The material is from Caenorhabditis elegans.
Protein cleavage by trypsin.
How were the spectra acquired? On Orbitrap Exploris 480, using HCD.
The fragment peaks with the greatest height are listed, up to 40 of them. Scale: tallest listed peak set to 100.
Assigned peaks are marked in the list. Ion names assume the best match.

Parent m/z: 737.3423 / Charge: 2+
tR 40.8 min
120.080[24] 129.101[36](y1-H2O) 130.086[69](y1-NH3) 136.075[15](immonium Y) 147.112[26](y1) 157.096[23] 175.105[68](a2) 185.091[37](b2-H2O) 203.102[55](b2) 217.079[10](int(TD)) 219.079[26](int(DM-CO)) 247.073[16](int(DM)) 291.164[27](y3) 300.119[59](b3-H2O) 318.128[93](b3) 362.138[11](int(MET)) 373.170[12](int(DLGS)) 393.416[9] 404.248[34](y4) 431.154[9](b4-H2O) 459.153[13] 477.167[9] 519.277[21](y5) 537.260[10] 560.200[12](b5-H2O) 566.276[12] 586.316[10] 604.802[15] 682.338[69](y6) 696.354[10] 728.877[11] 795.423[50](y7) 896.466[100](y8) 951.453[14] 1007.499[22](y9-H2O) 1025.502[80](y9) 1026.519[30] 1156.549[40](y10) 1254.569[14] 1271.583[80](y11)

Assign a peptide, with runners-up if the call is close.
TTDMETIYDLGSK
How sure: very high